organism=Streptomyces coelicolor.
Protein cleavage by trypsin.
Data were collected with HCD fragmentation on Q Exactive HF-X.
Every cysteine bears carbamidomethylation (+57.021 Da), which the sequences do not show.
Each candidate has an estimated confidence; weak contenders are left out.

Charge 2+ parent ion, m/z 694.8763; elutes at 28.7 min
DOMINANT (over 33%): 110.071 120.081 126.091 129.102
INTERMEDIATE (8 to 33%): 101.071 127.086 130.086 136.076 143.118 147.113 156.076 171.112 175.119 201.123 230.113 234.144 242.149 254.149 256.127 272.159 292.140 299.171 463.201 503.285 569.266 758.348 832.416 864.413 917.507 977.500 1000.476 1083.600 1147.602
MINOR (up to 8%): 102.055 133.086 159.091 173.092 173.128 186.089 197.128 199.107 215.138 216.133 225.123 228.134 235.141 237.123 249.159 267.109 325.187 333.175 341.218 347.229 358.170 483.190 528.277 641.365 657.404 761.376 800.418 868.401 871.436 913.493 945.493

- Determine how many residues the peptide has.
  13 residues in total.

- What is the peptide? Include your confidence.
  AK[Acetyl]GLLDM[Oxidation]VGLADK [very high]

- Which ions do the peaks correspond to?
  126.09 imm(K(ac)-NH3) | 129.10 y1-H2O | 130.09 y1-NH3 | 143.12 imm(K(ac)) | 147.11 y1 | 225.12 b2-NH3 | 242.15 b2 | 299.17 b3 | 333.18 y3 | 503.29 y5 | 800.42 y8-CH4SO | 864.41 y8 | 913.49 y9-CH4SO | 977.50 y9 | 1083.60 y11-CH4SO | 1147.60 y11

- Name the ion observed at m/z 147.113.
  The annotation at m/z 147.113 is y1, which stands for the last residue (K), charge 1+.